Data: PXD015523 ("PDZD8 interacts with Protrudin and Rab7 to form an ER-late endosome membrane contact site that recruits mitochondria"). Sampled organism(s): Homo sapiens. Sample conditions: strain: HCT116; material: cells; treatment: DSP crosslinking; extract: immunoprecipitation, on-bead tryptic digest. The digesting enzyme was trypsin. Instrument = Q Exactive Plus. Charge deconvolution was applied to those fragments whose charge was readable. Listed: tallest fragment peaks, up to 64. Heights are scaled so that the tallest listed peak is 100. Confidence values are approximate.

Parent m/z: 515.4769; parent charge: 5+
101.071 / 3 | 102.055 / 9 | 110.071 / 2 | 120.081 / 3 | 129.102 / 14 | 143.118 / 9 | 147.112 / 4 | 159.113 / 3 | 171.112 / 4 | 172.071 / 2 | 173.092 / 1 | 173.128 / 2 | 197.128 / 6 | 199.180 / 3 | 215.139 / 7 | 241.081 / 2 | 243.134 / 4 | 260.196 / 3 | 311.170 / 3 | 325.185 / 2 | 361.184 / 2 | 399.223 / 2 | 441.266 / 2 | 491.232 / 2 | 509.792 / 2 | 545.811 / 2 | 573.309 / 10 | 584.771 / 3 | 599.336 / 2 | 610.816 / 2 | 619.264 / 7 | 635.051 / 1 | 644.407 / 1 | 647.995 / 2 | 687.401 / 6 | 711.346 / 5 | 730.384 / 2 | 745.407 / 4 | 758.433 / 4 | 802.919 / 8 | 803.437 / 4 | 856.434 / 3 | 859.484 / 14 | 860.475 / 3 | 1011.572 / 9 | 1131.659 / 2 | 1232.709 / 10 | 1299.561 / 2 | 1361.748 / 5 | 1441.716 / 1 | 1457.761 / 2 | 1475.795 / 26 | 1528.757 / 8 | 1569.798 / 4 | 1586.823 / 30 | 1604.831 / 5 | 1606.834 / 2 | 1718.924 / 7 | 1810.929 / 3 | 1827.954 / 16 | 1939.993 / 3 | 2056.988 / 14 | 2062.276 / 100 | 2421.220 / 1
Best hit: VKELEEQLENETLHKEIHNLK, high, 99%
Mods: none; Monoisotopic mass: 2572.3497 Da; Error: -0.6 ppm; Protein match: Shootin-1 (SHTN1, A0MZ66); Protein positions: 287-307; Order taken from the database: V1-E5, E6-Q7, K15-N19
Assignments:
101.071 / 3 imm. Q | 102.055 / 9 imm. E | 110.071 / 2 imm. H | 120.081 / 3 ? | 129.102 / 14 y1-18 | 143.118 / 9 ? | 147.112 / 4 y1 | 159.113 / 3 ? | 171.112 / 4 ? | 172.071 / 2 ? | 173.092 / 1 ? | 173.128 / 2 ? | 197.128 / 6 ? | 199.180 / 3 ? | 215.139 / 7 ? | 241.081 / 2 ? | 243.134 / 4 ? | 260.196 / 3 y2 | 311.170 / 3 ? | 325.185 / 2 ? | 361.184 / 2 ? | 399.223 / 2 ? | 441.266 / 2 y7^2 | 491.232 / 2 ? | 509.792 / 2 y8^2 | 545.811 / 2 ? | 573.309 / 10 y14^3 | 584.771 / 3 ? | 599.336 / 2 b5 | 610.816 / 2 ? | 619.264 / 7 ? | 635.051 / 1 ? | 644.407 / 1 ? | 647.995 / 2 ? | 687.401 / 6 ? | 711.346 / 5 b6-17 | 730.384 / 2 ? | 745.407 / 4 ? | 758.433 / 4 ? | 802.919 / 8 y13^2 | 803.437 / 4 ? | 856.434 / 3 b7 | 859.484 / 14 ? | 860.475 / 3 ? | 1011.572 / 9 ? | 1131.659 / 2 y9 | 1232.709 / 10 y10 | 1299.561 / 2 ? | 1361.748 / 5 y11 | 1441.716 / 1 ? | 1457.761 / 2 ? | 1475.795 / 26 y12 | 1528.757 / 8 ? | 1569.798 / 4 ? | 1586.823 / 30 y13-18 | 1604.831 / 5 y13 | 1606.834 / 2 ? | 1718.924 / 7 ? | 1810.929 / 3 ? | 1827.954 / 16 y15-18 | 1939.993 / 3 ? | 2056.988 / 14 ? | 2062.276 / 100 ? | 2421.220 / 1 ?